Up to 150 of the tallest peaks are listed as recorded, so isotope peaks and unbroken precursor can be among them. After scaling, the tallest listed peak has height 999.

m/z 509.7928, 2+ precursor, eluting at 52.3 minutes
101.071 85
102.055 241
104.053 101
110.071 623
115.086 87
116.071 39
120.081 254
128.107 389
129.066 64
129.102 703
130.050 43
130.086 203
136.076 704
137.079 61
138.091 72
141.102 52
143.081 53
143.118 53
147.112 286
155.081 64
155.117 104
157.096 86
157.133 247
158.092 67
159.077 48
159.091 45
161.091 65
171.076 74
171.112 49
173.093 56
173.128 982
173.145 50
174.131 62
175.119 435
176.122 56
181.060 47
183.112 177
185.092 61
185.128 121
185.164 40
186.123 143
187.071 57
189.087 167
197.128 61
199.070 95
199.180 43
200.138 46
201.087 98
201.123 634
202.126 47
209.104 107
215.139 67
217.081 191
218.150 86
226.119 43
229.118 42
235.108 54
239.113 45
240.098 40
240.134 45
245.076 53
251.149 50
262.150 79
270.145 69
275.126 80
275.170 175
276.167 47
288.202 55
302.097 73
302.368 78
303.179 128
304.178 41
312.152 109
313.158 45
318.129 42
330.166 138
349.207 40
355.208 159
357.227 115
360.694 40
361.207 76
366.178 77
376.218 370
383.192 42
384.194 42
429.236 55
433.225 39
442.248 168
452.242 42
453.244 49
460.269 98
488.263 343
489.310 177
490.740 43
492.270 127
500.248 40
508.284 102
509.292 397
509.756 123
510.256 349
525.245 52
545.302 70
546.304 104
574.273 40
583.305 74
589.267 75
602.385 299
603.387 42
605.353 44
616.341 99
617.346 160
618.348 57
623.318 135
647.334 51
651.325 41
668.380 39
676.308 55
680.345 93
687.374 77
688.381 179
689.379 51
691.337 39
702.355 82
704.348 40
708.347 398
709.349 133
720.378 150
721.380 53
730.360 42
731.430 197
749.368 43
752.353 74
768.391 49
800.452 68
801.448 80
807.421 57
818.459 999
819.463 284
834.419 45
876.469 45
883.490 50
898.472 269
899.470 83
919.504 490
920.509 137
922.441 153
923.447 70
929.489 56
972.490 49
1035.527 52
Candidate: VTSELLTGAK 0.99
PTMs: none; Chemical formula: C44H79N11O16; Matched intensity: 35%; Bond coverage: 9 of 9; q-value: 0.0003; Observed mass: 1017.571 Da
Peak annotations: 147.11: y1, 218.15: y2, 275.17: y3, 376.22: y4, 489.31: y5, 602.39: y6, 731.43: y7, 818.46: y8, 919.50: y9, 201.12: b2, 801.45: b8, 129.10: y1-H2O, 130.09: y1-NH3, 200.14: y2-H2O, 800.45: y8-H2O, 183.11: b2-H2O, 270.15: b3-H2O, 173.13: a2, 318.13: internal TSE, 102.06: imm(E), 174.13: a2 13C, 202.13: b2 13C, 603.39: y6 13C, 819.46: y8 13C, 920.51: y9 13C
Another precursor seems to contribute: ESLAAIEQR [z=2] - 175.12: y1, 217.08: b2, 303.18: y2, 330.17: b3, 545.30: y4, 616.34: y5, 687.37: y6

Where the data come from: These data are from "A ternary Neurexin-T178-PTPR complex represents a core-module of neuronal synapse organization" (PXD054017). The study covers Mus musculus and Rattus norvegicus. Peptides were produced with trypsin as the protease. MS2 fragmentation method: HCD.